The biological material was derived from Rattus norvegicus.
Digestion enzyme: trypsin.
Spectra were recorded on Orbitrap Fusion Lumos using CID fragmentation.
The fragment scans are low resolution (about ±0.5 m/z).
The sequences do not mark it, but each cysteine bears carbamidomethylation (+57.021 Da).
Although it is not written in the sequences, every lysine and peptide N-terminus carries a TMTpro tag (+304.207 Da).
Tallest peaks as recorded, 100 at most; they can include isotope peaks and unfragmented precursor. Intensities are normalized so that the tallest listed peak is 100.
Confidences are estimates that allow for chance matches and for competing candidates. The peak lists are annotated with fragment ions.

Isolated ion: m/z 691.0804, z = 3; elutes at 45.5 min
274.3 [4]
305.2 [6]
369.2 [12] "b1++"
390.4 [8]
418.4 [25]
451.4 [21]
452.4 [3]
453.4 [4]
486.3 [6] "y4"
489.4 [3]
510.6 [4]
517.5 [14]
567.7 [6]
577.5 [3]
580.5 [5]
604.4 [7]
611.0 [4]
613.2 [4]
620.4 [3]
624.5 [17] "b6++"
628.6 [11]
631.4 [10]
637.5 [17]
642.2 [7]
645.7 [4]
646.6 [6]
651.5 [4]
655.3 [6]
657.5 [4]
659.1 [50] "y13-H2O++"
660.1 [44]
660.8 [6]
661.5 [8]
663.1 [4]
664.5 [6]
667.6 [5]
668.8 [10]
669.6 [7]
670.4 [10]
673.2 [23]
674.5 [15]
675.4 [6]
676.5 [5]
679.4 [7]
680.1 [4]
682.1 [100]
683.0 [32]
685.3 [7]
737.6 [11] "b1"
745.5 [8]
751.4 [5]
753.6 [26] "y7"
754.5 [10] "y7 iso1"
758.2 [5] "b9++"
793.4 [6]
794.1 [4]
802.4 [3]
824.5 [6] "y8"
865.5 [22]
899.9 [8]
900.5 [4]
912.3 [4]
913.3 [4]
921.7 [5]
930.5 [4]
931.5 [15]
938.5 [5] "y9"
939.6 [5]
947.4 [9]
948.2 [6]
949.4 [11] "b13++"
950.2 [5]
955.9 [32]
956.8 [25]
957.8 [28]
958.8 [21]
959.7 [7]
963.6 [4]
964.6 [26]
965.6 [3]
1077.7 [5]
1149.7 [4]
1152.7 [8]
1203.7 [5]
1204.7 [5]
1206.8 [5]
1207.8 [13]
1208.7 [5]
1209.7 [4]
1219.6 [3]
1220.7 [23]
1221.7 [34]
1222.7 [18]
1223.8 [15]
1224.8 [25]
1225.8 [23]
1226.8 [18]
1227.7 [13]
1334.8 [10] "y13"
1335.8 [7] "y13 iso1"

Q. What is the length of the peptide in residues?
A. Residues: 14.

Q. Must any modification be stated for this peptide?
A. Negative.

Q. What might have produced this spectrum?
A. KPANNNAPVAPITR (99%)

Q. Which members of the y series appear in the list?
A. y4, y7, y8, y9 and y13.

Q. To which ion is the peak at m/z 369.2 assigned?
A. The peak at m/z 369.2 is b1++: the first residue (K), charge 2+.